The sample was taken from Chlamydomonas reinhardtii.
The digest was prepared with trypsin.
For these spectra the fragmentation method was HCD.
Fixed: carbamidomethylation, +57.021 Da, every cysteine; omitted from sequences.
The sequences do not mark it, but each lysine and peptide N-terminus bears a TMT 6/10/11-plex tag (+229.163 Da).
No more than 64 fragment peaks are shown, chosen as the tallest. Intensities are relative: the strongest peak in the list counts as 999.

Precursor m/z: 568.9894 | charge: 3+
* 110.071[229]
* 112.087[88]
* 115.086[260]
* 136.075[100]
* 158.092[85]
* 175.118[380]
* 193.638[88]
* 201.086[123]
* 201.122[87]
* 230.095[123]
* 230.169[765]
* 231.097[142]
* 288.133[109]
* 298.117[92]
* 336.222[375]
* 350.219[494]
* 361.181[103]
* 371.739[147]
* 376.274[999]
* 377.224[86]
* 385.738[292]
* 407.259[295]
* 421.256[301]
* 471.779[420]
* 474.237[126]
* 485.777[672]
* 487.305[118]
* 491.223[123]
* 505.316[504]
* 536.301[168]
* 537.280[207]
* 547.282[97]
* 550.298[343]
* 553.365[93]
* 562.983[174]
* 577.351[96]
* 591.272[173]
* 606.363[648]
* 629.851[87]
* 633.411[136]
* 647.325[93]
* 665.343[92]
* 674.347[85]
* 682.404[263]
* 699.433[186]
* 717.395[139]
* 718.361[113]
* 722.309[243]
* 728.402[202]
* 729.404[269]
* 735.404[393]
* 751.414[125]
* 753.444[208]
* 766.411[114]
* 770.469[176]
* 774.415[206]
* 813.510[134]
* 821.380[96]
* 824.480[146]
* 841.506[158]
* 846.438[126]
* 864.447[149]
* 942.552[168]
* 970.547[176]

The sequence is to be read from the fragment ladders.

Precursor: m/z 568.9894; charge: 3+; neutral mass: 1703.946 Da.

y ions read from the C-terminal end; the starting point is water plus a proton (19.018):
y1 376.274: +357.256 = K(+229.16)
y2 505.316: +129.042 = E
y3 606.363: +101.047 = T
y4 735.404: +129.041 = E
y5 864.447: +129.043 = E
From: last y ion; to: whole peptide (MH+); difference: 840.51 = a gap, not read here

From a start of one proton (1.007), the b ions read from the N-terminal end:
b? 699.433: +698.426 = a gap, not read here
b? 770.469: +71.036 = A
b? 841.506: +71.037 = A
b? 970.547: +129.041 = E

The steps fix [698.426]AAEETEK, where a mass stands for residues that they leave open.

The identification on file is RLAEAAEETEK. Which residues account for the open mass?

(+229.16)-RLAE accounts for the 698.426 gap (calc. 698.428).
Its calculated mass is 1703.946 Da, and the precursor gives 1703.946.

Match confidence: 99%
Identified fragments: {"imm R-NH3": 112.087, "b1 2+": 193.638, "AE internal": 201.086, "whole tag": 230.169, "ET internal": 231.097, "b4 2+": 350.219, "y1": 376.274, "b5-NH3 2+": 377.224, "b5 2+": 385.738, "b6 2+": 421.256, "b7 2+": 485.777, "y2-H2O": 487.305, "y2": 505.316, "b8 2+": 550.298, "b3-NH3": 553.365, "p-H2O 3+": 562.983, "y3": 606.363, "b10 2+": 665.343, "b4-NH3": 682.404, "b4": 699.433, "y4-H2O": 717.395, "y4": 735.404, "b5-NH3": 753.444, "b5": 770.469, "a6": 813.510, "b6-NH3": 824.480, "b6": 841.506, "y5-H2O": 846.438, "y5": 864.447, "a7": 942.552, "b7": 970.547}